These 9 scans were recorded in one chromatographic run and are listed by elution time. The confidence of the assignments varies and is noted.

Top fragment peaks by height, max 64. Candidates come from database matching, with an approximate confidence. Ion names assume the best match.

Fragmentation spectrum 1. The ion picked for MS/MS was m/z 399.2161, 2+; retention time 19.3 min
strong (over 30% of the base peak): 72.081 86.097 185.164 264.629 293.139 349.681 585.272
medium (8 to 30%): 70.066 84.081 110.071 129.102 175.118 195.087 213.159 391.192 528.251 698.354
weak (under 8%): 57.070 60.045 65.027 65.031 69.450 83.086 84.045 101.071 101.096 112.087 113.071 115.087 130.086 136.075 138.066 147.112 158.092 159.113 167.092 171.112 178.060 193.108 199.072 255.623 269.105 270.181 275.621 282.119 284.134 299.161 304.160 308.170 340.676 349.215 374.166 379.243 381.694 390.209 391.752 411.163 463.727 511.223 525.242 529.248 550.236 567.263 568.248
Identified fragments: 175.118 [y1 +R]; 304.160 [y2 +E]; 391.192 [y3 +S]; 528.251 [y4 +H]; 264.629 [y4^2]; 585.272 [y5 +G]; 293.139 [y5^2]; 698.354 [y6 +L]; 349.681 [y6^2]; 213.159 [b2 +VL]; 270.181 [b3 +G]; 158.092 [y1-NH3]; 374.166 [y3-NH3]; 511.223 [y4-NH3]; 255.623 [y4-H2O^2]; 567.263 [y5-H2O]; 568.248 [y5-NH3]; 284.134 [y5-H2O^2]; 340.676 [y6-H2O^2]; 185.164 [a2]; 390.209 [prec-H2O^2]; 167.092 [internal-GH-CO]; 171.112 [internal-LG]; 195.087 [internal-GH]; 282.119 [internal-GHS]; 308.170 [internal-LGH]; 411.163 [internal-GHSE]; 60.045 [imm(S)]; 72.081 [imm(V)]; 84.045 [imm(E-H2O)]; 86.097 [imm(L/I)]; 110.071 [imm(H)]; 112.087 [imm(R-NH3)]
What it could be:
#1 VLGHSER, confident

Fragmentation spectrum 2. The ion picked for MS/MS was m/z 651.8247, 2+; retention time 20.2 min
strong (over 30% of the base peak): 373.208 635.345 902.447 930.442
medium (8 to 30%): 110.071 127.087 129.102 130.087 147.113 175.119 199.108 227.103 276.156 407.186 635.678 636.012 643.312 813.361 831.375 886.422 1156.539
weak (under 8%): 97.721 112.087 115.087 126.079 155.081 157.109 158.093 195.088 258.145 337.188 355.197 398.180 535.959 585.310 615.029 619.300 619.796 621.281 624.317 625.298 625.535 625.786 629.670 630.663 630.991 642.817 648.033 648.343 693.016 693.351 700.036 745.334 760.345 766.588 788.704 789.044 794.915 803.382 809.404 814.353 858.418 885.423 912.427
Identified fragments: 147.113 [y1 +K]; 276.156 [y2 +E]; 373.208 [y3 +P]; 831.375 [b7]; 930.442 [b8 +V]; 1156.539 [b10 +PE]; 129.102 [y1-H2O]; 130.087 [y1-NH3]; 258.145 [y2-H2O]; 355.197 [y3-H2O]; 813.361 [b7-H2O]; 814.353 [b7-NH3]; 407.186 [b7-H2O^2]; 912.427 [b8-H2O]; 803.382 [a7]; 902.447 [a8]; 642.817 [prec-H2O^2]; 643.312 [prec-NH3^2]; 199.108 [internal-PE-CO]; 227.103 [internal-PE]; 110.071 [imm(H)]; 112.087 [imm(R-NH3)]
What it could be:
#1 RHYEGSTVPEK, leaning

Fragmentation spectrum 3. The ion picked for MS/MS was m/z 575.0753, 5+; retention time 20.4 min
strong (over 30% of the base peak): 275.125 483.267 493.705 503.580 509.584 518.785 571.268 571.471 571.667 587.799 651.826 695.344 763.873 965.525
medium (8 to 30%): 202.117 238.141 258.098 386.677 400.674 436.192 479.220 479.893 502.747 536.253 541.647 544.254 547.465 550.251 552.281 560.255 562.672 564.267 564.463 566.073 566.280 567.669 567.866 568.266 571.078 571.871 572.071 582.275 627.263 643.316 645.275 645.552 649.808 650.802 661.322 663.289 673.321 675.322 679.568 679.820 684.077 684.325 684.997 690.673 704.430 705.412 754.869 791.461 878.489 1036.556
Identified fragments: 238.141 [y4^2]; 502.747 [y9^2]; 552.281 [y10^2 +V]; 587.799 [y11^2 +A]; 651.826 [y12^2 +Q]; 695.344 [y13^2 +S]; 763.873 [y14^2 +H]; 509.584 [y14^3]; 275.125 [b2 +HH]; 663.289 [b6]; 400.674 [b7^2 +H]; 436.192 [b8^2 +A]; 493.705 [b9^2 +D]; 550.251 [b10^2 +I]; 643.316 [y12-NH3^2]; 754.869 [y14-H2O^2]; 645.275 [b6-H2O]; 571.078 [prec-NH3^5]
What it could be:
#1 HHEASTHADISRHSQAVQGQSEGSRR via the M+3 peak, leaning
#2 HHEASTHADISRHSQ(+0.98)AVQGQSEGSRR via the M+2 peak, doubtful
A deamidated peptide is hard to tell from a heavier isotope of the unmodified one.

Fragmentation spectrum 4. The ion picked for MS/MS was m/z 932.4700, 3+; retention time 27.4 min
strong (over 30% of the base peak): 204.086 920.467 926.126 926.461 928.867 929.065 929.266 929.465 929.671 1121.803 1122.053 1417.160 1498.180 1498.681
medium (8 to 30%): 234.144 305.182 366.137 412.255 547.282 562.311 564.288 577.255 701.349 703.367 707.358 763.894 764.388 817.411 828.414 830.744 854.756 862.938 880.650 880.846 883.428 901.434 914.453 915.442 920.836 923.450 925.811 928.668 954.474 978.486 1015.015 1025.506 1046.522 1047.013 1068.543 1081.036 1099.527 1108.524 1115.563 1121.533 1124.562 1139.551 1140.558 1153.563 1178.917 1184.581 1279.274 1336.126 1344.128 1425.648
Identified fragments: 234.144 [y2 +SK]; 305.182 [y3 +A]; 547.282 [y5 +NQ]; 703.367 [y7 +GV]; 817.411 [y8 +N]; 954.474 [y9 +H]; 1025.506 [y10 +A]; 1139.551 [y11 +N]; 1047.013 [y21^2]; 1115.563 [y22^2 +H]; 564.288 [b6]; 701.349 [b7 +H]; 1099.527 [b12]; 707.358 [b15^2 +GKE]; 763.894 [b16^2 +L]; 920.467 [b19^2 +QNA]; 1121.533 [y11-H2O]; 883.428 [b10-NH3]; 925.811 [prec-H2O^3]; 926.126 [prec-NH3^3]; 926.461 [prec-NH3^3+i]; 1140.558 [y11+i]
What it could be:
#1 LGQGAHHAAGQAGKELQNAHNGVNQASK via the M+2 peak, fairly confident

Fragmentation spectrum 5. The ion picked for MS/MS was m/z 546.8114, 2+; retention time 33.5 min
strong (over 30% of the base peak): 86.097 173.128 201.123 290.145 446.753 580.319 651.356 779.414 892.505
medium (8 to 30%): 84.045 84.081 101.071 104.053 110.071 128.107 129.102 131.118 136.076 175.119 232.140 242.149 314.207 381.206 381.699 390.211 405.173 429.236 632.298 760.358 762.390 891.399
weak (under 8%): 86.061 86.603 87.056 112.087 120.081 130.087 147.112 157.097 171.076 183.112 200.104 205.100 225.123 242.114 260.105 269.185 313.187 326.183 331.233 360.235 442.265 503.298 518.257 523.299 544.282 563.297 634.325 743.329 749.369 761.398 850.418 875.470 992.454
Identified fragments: 175.119 [y1 +R]; 232.140 [y2 +G]; 360.235 [y3 +K]; 523.299 [y4 +Y]; 580.319 [y5 +G]; 651.356 [y6 +A]; 326.183 [y6^2]; 779.414 [y7 +Q]; 390.211 [y7^2]; 892.505 [y8 +L]; 446.753 [y8^2]; 503.298 [y9^2 +L]; 201.123 [b2 +SL]; 314.207 [b3 +L]; 442.265 [b4 +Q]; 563.297 [y5-NH3]; 634.325 [y6-NH3]; 762.390 [y7-NH3]; 381.699 [y7-NH3^2]; 875.470 [y8-NH3]; 183.112 [b2-H2O]; 173.128 [a2]; 200.104 [internal-QA]; 242.149 [internal-LQ]; 313.187 [internal-LQA]; 84.045 [imm(Q-NH3)]; 84.081 [imm(K-NH3)]; 86.097 [imm(L/I)]; 101.071 [imm(Q)]; 112.087 [imm(R-NH3)]; 136.076 [imm(Y)]
What it could be:
#1 SLLQAGYKGR, confident

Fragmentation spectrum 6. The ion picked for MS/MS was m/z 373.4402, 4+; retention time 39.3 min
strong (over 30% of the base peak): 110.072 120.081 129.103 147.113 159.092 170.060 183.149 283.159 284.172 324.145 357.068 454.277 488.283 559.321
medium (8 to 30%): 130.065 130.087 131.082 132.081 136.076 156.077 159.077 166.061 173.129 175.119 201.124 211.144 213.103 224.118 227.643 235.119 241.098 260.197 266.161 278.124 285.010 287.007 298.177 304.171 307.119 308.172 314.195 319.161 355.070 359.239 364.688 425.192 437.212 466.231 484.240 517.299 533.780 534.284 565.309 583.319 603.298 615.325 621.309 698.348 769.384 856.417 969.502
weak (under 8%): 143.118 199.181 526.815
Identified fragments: 147.113 [y1 +K]; 284.172 [y2 +H]; 454.277 [y4 +GL]; 227.643 [y4^2]; 583.319 [y5 +E]; 698.348 [y6 +D]; 769.384 [y7 +A]; 856.417 [y8 +S]; 969.502 [y9 +L]; 533.780 [y10^2 +P]; 425.192 [b3 +TWH]; 213.103 [b3^2]; 129.103 [y1-H2O]; 130.087 [y1-NH3]; 266.161 [y2-H2O]; 565.309 [y5-H2O]; 283.159 [y5-H2O^2]; 298.177 [internal-PLS]; 308.172 [internal-GLH]; 437.212 [internal-EGLH]; 484.240 [internal-PLSAD]; 534.284 [internal-WHPL]; 110.072 [imm(H)]; 159.092 [imm(W)]
What it could be:
#1 TWHPLSADEGLHK, confident

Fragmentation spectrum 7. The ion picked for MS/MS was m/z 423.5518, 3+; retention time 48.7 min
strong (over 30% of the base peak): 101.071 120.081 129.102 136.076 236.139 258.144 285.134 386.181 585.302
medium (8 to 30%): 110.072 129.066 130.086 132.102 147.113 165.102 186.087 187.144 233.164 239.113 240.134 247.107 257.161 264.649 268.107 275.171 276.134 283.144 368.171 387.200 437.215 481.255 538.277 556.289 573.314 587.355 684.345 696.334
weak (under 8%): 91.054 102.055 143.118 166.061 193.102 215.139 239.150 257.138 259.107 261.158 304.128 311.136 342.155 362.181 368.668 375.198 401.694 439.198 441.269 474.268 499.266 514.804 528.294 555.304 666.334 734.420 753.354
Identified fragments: 147.113 [y1 +K]; 275.171 [y2 +Q]; 585.302 [y4 +YF]; 285.134 [b2 +FH]; 386.181 [b3 +T]; 499.266 [b4 +L]; 556.289 [b5 +G]; 684.345 [b6 +Q]; 129.102 [y1-H2O]; 130.086 [y1-NH3]; 257.161 [y2-H2O]; 258.144 [y2-NH3]; 696.334 [y5-NH3]; 753.354 [y6-NH3]; 368.171 [b3-H2O]; 481.255 [b4-H2O]; 538.277 [b5-H2O]; 666.334 [b6-H2O]; 257.138 [a2]; 528.294 [a5]; 186.087 [internal-GQ]; 187.144 [internal-TL-CO]; 215.139 [internal-TL]; 239.113 [internal-HT]; 276.134 [internal-FQ]; 283.144 [internal-YF-CO]; 311.136 [internal-YF]; 439.198 [internal-QYF]; 101.071 [imm(Q)]; 110.072 [imm(H)]; 120.081 [imm(F)]; 136.076 [imm(Y)]
What it could be:
#1 FHTLGQYFQK, confident

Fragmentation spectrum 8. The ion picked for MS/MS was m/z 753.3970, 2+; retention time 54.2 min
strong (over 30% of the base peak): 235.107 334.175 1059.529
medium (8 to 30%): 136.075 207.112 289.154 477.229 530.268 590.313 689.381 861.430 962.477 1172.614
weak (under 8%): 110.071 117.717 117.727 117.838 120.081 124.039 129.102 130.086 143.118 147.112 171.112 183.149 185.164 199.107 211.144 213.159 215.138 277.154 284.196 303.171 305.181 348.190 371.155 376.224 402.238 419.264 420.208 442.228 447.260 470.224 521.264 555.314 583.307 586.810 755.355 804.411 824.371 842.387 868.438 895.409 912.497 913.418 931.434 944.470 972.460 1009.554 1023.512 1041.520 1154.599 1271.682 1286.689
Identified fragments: 147.112 [y1 +K]; 305.181 [y3 +SA]; 420.208 [y4 +D]; 477.229 [y5 +G]; 590.313 [y6 +I]; 689.381 [y7 +V]; 804.411 [y8 +D]; 861.430 [y9 +G]; 962.477 [y10 +T]; 1059.529 [y11 +P]; 530.268 [y11^2]; 1172.614 [y12 +L]; 586.810 [y12^2]; 1271.682 [y13 +V]; 235.107 [b2 +YA]; 334.175 [b3 +V]; 447.260 [b4 +L]; 129.102 [y1-H2O]; 130.086 [y1-NH3]; 944.470 [y10-H2O]; 1041.520 [y11-H2O]; 521.264 [y11-H2O^2]; 1154.599 [y12-H2O]; 207.112 [a2]; 419.264 [a4]; 143.118 [internal-AV-CO]; 171.112 [internal-AV]; 183.149 [internal-LP-CO]; 185.164 [internal-VL-CO]; 199.107 [internal-PT]; 211.144 [internal-LP]; 213.159 [internal-VL]; 284.196 [internal-AVL]; 371.155 [internal-PTGD]; 470.224 [internal-PTGDV]; 583.307 [internal-PTGDVI]; 136.075 [imm(Y)]
What it could be:
#1 YAVLPTGDVIGDSAK, confident

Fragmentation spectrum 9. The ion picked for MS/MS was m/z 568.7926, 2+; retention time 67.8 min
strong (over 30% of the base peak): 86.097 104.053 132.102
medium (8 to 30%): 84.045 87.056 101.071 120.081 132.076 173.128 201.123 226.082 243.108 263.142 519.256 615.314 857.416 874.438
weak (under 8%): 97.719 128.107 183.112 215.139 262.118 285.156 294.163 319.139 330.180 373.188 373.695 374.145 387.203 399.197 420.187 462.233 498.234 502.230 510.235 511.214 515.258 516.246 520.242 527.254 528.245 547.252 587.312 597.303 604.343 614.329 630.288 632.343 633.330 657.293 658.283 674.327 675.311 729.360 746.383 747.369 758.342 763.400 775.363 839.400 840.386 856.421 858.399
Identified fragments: 132.102 [y1 +I]; 263.142 [y2 +M]; 201.123 [b2 +VT]; 462.233 [b4 +FN]; 519.256 [b5 +G]; 632.343 [b6 +L]; 746.383 [b7 +N]; 874.438 [b8 +Q]; 373.188 [y3-H2O]; 183.112 [b2-H2O]; 330.180 [b3-H2O]; 502.230 [b5-NH3]; 614.329 [b6-H2O]; 615.314 [b6-NH3]; 729.360 [b7-NH3]; 857.416 [b8-NH3]; 173.128 [a2]; 604.343 [a6]; 243.108 [internal-NQ]; 262.118 [internal-FN]; 285.156 [internal-NGL]; 319.139 [internal-FNG]; 399.197 [internal-NGLN]; 420.187 [internal-TFNG]; 84.045 [imm(Q-NH3)]; 86.097 [imm(L/I)]; 87.056 [imm(N)]; 101.071 [imm(Q)]; 104.053 [imm(M)]; 120.081 [imm(F)]
What it could be:
#1 VTFNGLNQMI, confident

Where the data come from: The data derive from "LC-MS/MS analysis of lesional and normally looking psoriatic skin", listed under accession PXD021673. The sample originates from Homo sapiens. Recorded for this sample: material: healthy skin; clinical group: healthy volunteer. Digestion protease: trypsin. Spectra from Q Exactive, fragmentation method HCD.